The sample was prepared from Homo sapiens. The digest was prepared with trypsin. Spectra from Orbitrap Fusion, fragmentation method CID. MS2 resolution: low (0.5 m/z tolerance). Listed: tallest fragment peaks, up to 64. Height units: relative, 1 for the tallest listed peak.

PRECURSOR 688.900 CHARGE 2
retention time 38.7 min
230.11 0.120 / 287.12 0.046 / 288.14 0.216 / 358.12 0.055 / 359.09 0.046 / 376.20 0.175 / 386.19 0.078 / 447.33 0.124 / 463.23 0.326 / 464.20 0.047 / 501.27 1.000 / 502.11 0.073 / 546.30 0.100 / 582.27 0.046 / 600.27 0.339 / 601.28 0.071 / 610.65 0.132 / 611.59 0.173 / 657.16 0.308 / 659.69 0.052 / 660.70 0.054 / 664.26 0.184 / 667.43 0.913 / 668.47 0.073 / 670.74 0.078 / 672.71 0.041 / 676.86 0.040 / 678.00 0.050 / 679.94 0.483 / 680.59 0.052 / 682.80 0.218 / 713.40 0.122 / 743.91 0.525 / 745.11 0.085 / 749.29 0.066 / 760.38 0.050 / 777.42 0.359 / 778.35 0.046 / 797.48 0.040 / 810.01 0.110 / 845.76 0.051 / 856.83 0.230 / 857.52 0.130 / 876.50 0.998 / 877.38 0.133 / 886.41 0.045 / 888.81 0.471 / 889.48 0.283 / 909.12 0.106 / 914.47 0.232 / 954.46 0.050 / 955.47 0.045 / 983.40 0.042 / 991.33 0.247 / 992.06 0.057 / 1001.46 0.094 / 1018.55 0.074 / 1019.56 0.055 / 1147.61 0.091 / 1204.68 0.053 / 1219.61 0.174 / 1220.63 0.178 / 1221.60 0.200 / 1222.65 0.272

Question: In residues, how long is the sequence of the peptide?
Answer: Its length is 8 residues.

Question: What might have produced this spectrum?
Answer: [TMT6plex]-GVDYIHSK[TMT6plex] (confidence 0.99)

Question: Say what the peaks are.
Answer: 501.27: b(3) | 876.50: y(5) | 679.94: p-18^2 | 777.42: b(5) | 600.27: y(3) | 463.23: y(2) | 991.33: y(6) | 914.47: b(6) | 664.26: b(4) | 376.20: y(1) | 877.38: y(5) M+1 | 713.40: y(4) | 1001.46: b(7) | 386.19: b(2) | 502.11: b(3) M+1 | 601.28: y(3) M+1 | 749.29: a(5) | 760.38: b(5)-17 | 464.20: y(2) M+1 | 287.12: b(1) | 778.35: b(5) M+1 | 582.27: y(3)-18 | 886.41: a(6) | 983.40: b(7)-18

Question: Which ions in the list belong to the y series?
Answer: y1, y2, y3, y4, y5 and y6.

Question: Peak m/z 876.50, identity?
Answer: The identity of the m/z 876.50 peak is y(5): the last 5 residues (YIHSK), charge 1+.